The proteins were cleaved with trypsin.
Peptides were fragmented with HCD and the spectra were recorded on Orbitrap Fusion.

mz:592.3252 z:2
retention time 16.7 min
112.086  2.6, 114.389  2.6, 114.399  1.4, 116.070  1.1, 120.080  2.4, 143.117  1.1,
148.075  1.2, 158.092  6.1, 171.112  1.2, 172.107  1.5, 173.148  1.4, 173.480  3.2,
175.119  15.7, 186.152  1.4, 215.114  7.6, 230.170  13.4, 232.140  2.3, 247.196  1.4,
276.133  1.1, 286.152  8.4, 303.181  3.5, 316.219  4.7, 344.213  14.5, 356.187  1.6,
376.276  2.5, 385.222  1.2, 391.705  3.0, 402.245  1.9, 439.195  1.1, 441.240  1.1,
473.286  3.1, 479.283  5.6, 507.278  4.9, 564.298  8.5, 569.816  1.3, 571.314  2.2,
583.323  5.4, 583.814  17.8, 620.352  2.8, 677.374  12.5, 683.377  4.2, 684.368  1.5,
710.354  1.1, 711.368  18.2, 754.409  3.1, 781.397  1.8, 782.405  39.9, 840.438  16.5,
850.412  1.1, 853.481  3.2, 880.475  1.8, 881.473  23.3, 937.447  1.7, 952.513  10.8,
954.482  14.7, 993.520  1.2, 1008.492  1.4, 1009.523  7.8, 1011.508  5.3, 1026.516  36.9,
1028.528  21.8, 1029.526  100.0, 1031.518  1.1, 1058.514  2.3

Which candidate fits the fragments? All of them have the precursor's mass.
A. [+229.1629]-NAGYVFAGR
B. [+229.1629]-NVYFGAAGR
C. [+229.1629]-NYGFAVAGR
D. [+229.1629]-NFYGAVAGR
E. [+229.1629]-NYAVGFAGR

C

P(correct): 0.99
Marked peaks: 782.405 (b5+); 881.473 (b6+); 711.368 (b4+); 583.814 (prec-NH3++); 840.438 (y8+); 175.119 (y1+); 344.213 (b1+); 230.170 (cleaved tag); 677.374 (y7+); 952.513 (b7+); 564.298 (b3+); 286.152 (y3-NH3+); 1009.523 (b8+); 215.114 (y2-NH3+); 158.092 (y1-NH3+); 479.283 (a2+); 583.323 (prec-H2O++); 507.278 (b2+); 316.219 (a1+); 303.181 (y3+); 853.481 (a6+); 754.409 (a5+); 473.286 (y5+); 620.352 (y6+); 112.086 (immonium R-NH3); 120.080 (immonium F); 232.140 (y2+); 402.245 (y4+); 385.222 (y4-NH3+); 171.112 (AV internal); 143.117 (AV-CO internal); 276.133 (GFA internal); 439.195 (YGFA internal)